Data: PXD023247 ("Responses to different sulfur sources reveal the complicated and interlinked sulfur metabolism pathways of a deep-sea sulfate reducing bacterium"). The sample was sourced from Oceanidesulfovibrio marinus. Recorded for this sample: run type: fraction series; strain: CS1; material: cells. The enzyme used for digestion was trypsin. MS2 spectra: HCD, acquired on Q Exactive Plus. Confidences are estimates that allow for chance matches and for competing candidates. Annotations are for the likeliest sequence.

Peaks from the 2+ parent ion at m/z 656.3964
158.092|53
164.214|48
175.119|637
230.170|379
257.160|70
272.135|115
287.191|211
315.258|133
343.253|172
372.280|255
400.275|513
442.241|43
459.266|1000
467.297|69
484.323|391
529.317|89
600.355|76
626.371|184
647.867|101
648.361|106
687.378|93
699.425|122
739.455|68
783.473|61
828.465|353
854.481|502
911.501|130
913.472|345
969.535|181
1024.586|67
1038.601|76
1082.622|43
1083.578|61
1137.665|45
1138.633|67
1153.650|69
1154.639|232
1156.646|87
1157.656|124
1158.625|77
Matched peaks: 175.119: y1 +R; 484.323: y4 +PLV; 783.473: y7 +AVE; 969.535: y9 +GE; 343.253: b1 +[TMT6plex]-I; 400.275: b2 +G; 529.317: b3 +E; 600.355: b4 +A; 699.425: b5 +V; 828.465: b6 +E; 1038.601: b8 +PL; 1137.665: b9 +V; 158.092: y1-NH3; 257.160: y2-NH3; 467.297: y4-NH3; 315.258: a1; 372.280: a2; 230.170: cleaved tag
Suggested sequence: [TMT6plex]-IGEAVEPLVR - very high
Chemical formula: C56[13C]4H103N14[15N]O17
Matched intensity: 49%
Source protein: HEAT repeat domain-containing protein (DQK91_12870, A0A6P1ZFV3)
Residues: 31-40
Organism: Oceanidesulfovibrio marinus
Order taken from the database: P7-L8